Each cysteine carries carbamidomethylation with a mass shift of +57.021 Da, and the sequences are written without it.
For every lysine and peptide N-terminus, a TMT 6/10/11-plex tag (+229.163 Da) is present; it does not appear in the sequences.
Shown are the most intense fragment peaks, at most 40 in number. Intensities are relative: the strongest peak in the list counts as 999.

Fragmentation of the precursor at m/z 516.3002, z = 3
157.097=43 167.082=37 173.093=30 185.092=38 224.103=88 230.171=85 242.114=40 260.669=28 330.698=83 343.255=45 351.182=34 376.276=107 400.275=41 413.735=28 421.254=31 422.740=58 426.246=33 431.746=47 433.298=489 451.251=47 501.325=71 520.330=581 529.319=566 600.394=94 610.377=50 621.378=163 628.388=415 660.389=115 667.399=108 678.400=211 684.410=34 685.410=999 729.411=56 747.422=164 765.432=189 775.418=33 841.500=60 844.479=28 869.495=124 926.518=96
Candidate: LGEVGPSGTSGK
Estimated probability: 99%
Mods: only the fixed ones; Formula: C61[13C]8H117N15[15N]2O22; Monoisotopic mass: 1545.8768 Da; Neutral mass: 1545.879 Da; Order taken from the database: none
Fragment assignments:
157.10: int(VG)
167.08: int(PS-H2O)
185.09: int(PS)
224.10: int(GPS-H2O)
230.17: whole tag
242.11: int(GPS)
260.67: y3^2+
330.70: y5-H2O^2+
343.26: b1
376.28: y1
400.28: b2
422.74: y7-H2O^2+
431.75: y7^2+
433.30: y2
451.25: y8-H2O^2+
501.33: a3
520.33: y3
529.32: b3
600.39: a4
610.38: b4-H2O
621.38: y4
628.39: b4
660.39: y5-H2O
667.40: b5-H2O
678.40: y5
685.41: b5
747.42: y6-H2O
765.43: y6
841.50: a7
844.48: y7-H2O
869.50: b7
926.52: b8

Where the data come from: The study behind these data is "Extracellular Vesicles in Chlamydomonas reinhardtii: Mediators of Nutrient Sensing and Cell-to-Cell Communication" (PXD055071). This sample is of Chlamydomonas reinhardtii origin. Experimental condition: material: extracellular vesicles from culture medium. The protease used was trypsin. Peptides were fragmented with HCD and the spectra were recorded on Orbitrap Fusion.